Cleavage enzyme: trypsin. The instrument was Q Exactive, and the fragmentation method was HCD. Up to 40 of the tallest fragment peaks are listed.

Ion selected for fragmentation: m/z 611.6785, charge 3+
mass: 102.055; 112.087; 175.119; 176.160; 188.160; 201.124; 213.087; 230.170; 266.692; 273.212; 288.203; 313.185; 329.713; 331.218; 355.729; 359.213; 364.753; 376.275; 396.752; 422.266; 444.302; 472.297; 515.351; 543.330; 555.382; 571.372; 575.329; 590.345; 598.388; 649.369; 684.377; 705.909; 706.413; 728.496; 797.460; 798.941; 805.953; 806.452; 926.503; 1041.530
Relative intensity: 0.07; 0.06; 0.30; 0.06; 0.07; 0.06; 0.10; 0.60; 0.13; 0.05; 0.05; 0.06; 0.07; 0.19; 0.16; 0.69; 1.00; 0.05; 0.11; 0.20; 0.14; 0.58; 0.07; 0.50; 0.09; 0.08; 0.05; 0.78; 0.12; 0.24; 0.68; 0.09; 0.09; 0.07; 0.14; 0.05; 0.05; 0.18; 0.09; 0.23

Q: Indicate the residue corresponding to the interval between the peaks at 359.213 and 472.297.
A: Between the peaks lies a gap of 113.084, matching leucine or isoleucine (L/I), for which the residue mass is 113.084.

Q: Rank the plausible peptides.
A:
* [TMT6plex]-ELPDLEDLM[Oxidation]K[TMT6plex]R, 0.99

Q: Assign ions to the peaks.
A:
immonium E 102.055
immonium R-NH3 112.087
y1 175.119
internal PD 213.087
cleaved tag 230.170
y2++ 266.692
a1 331.218
b1 359.213
y4-CH4SO++ 364.753
y4++ 396.752
a2 444.302
b2 472.297
y2-NH3 515.351
y7-CH4SO++ 543.330
y7++ 575.329
precursor-CH4SO+++ 590.345
b4 684.377
y4-CH4SO 728.496
b5 797.460
b6 926.503
b7 1041.530